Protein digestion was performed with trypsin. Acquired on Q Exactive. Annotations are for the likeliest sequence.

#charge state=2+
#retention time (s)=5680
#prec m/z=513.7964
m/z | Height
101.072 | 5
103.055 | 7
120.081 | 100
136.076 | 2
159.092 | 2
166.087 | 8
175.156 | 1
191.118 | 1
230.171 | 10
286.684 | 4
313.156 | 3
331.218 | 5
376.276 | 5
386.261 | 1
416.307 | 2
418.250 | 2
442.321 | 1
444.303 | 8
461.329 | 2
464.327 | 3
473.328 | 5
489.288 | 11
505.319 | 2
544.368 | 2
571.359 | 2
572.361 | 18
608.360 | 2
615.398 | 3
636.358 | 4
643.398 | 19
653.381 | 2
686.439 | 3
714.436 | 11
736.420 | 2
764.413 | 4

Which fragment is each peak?
- y1 +F, 166.087
- y2 +F, 313.156
- b1 +(tmt)-T, 331.218
- b2 +I, 444.303
- b3 +Q, 572.361
- b4 +A, 643.398
- b5 +A, 714.436
- a2, 416.307
- a3, 544.368
- a5, 686.439
- immonium Q, 101.072
- immonium F, 120.081
- cleaved tag, 230.171

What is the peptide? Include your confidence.
(tmt)-TIQAAFF
Assignment confidence: 99%

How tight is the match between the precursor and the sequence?
The m/z calculates to 513.7947, so the error is +3.3 ppm.

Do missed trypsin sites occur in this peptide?
None were missed.